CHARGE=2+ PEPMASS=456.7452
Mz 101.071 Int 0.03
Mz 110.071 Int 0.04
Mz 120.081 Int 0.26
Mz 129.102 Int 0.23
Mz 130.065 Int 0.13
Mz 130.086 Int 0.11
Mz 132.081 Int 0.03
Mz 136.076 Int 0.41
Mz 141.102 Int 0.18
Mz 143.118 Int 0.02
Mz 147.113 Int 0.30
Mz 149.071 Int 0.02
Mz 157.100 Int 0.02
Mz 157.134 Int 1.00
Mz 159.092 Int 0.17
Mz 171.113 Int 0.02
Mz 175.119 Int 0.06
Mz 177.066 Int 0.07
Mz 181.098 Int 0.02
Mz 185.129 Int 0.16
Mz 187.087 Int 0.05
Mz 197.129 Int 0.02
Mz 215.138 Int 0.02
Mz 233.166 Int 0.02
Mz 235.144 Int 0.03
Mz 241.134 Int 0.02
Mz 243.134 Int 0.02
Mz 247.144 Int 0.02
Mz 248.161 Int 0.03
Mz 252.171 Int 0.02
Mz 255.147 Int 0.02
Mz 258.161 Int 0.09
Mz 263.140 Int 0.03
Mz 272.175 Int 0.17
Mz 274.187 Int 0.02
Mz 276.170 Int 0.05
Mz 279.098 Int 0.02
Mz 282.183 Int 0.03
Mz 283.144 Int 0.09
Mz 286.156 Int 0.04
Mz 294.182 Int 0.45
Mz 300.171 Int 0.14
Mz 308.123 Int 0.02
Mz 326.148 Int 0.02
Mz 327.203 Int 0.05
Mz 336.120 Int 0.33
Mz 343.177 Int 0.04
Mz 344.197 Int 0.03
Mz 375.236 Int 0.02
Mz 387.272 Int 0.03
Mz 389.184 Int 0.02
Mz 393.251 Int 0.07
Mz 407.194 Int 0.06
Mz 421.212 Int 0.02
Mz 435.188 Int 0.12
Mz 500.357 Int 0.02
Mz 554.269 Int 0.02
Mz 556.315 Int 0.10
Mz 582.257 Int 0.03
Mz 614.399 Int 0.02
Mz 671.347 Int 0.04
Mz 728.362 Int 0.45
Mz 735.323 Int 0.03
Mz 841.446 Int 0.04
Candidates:
- ALGDYVFK (99%)
Modified residues: none
Formula: C44H65N9O12
Calculated mass: 911.4753 Da
Mass error: +0.6 ppm
Intensity explained: 68%
Backbone bonds with an ion: 7 of 7
Protein: protein-serine/threonine phosphatase (101740712, A0A8R2HQF0)
Protein positions: 198-205
Residues whose order the peaks leave open: none
Identified fragments:
120.081  Imm-F
129.102  y1-H2O
130.086  y1-NH3
136.076  Imm-Y
143.118  LG-CO internal
147.113  y1
157.134  a2
171.113  LG internal
185.129  b2
235.144  YV-CO internal
247.144  VF internal
263.140  YV internal
276.170  y2-H2O
279.098  DY internal
294.182  y2
336.120  GDY internal
393.251  y3
435.188  GDYV internal
556.315  y4
671.347  y5
728.362  y6
841.446  y7

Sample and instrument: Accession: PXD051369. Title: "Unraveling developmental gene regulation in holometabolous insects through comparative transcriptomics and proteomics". Species of origin: Bombyx mori. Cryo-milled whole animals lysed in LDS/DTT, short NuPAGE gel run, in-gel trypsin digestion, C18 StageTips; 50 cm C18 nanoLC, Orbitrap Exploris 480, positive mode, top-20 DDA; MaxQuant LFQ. Experimental condition: material: whole animal; time: egg, freshly laid (white); stage: egg. The protease used was trypsin. Instrument: Orbitrap Exploris 480 (fragmentation by HCD).